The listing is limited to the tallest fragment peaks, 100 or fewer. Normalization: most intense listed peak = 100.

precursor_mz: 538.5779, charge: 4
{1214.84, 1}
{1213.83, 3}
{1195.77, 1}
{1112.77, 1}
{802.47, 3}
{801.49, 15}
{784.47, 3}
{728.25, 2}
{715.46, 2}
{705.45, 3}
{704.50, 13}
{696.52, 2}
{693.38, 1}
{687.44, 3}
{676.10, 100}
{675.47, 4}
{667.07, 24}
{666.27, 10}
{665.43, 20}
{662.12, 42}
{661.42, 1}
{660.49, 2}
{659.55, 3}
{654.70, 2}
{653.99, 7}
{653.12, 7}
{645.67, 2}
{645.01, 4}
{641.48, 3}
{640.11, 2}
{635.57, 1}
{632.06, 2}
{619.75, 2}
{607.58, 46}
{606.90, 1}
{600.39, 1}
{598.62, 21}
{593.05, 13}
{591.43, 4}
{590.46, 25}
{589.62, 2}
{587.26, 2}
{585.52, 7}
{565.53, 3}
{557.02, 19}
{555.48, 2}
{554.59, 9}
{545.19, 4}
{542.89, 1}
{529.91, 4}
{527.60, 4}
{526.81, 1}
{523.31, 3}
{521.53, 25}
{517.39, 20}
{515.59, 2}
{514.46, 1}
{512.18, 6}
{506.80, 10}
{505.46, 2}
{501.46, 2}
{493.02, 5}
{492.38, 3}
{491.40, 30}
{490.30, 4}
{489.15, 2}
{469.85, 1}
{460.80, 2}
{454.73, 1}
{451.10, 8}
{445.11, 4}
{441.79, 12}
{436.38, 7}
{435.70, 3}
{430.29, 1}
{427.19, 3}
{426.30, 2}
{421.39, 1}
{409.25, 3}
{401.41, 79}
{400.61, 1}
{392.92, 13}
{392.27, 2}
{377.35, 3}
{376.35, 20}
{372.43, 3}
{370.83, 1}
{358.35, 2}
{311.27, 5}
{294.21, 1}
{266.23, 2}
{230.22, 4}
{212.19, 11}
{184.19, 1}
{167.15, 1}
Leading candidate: (tmt)-K(tmt)GVQLQTHPNVDK(tmt), secure, 99%
Modifications: a TMT 6/10/11-plex tag on the N-terminus, a TMT 6/10/11-plex tag on K1 and a TMT 6/10/11-plex tag on K13; Formula: C87[13C]12H166N23[15N]3O26; Calculated monoisotopic mass: 2150.2780 Da; Precursor error: +2.1 ppm; Cleavages seen: 10 of 12; Source protein: Coatomer subunit delta (ARCN1, P48444); Protein positions: 323-335; Organism: Homo sapiens
Peaks accounted for: [(676.10, "b_8^2"), (401.41, "y_5^2"), (607.58, "b_7^2"), (491.40, "y_2"), (590.46, "y_3"), (521.53, "b_10^3"), (667.07, "b_8-H2O^2"), (598.62, "b_7-H2O^2"), (376.35, "y_1"), (557.02, "b_6^2"), (801.49, "y_5"), (593.05, "b_12^3"), (704.50, "y_4"), (554.59, "b_11^3"), (436.38, "b_4^2"), (493.02, "b_5^2"), (591.43, "y_3 iso1"), (1213.83, "b_7"), (802.47, "y_5 iso1"), (372.43, "b_3^2"), (784.47, "y_5-NH3"), (377.35, "y_1 iso1"), (705.45, "y_4 iso1"), (492.38, "y_2 iso1"), (687.44, "y_4-NH3"), (1112.77, "b_6"), (1214.84, "b_7 iso1")]

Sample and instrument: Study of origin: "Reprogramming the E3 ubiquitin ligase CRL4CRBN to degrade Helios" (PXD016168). Organism(s): Homo sapiens. Experimental condition: run type: fraction series; strain: Jurkat; material: cells; health: T-cell acute lymphoblastic leukemia cell line; time: 4 hours; tmt channels: vehicle (DMSO) x3, ALV1 1 µM, ALV2 1 µM; fraction: 8. The digestion used trypsin. Precursors were fragmented using CID; instrument: Orbitrap Fusion Lumos. Fragment m/z values are accurate only to about 0.5.